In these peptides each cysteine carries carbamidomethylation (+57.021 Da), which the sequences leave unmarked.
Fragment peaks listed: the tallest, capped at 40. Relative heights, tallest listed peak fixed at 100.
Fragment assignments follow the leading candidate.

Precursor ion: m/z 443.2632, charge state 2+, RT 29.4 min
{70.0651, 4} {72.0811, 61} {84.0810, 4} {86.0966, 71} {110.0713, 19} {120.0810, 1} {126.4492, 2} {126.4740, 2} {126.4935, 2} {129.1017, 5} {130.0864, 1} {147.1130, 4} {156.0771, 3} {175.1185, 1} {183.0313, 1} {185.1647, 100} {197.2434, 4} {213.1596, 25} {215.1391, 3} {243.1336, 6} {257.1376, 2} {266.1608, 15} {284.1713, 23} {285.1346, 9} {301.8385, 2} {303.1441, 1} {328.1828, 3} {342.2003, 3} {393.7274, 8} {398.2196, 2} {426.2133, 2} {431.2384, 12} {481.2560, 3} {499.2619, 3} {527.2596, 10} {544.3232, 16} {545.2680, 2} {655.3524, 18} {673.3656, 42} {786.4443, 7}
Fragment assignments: 147.1130 is y1 +K; 284.1713 is y2 +H; 431.2384 is y3 +F; 544.3232 is y4 +L; 673.3656 is y5 +E; 786.4443 is y6 +I; 393.7274 is y6²⁺; 213.1596 is b2 +VI; 342.2003 is b3 +E; 129.1017 is y1-H2O; 130.0864 is y1-NH3; 266.1608 is y2-H2O; 655.3524 is y5-H2O; 328.1828 is y5-H2O²⁺; 185.1647 is a2; 215.1391 is int. IE-CO; 243.1336 is int. IE; 257.1376 is int. FH-CO; 285.1346 is int. FH; 398.2196 is int. LFH; 527.2596 is int. ELFH; 72.0811 is imm(V); 84.0810 is imm(K-NH3); 86.0966 is imm(L/I); 110.0713 is imm(H); 120.0810 is imm(F)
Likeliest peptide: VIELFHK [99%]
Modified residues: none | Calculated monoisotopic mass: 884.5120 Da | Precursor mass error: -0.2 ppm | Bonds covered: 6 of 6 | Protein match: 5-oxoprolinase (SMACR_03136, A0A8S8ZXX1) | Position in protein: 939-945

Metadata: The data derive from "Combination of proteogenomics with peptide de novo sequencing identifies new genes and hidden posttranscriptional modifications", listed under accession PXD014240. Source species: Sordaria macrospora. Conditions of this sample: strain: R19027 (wild type); genotype: wild type; genome: PRJNA391581; material: mycelium; time: 7 days; medium: BMM liquid medium; method: trypsin digestion, pH 8. The proteins were cleaved with trypsin.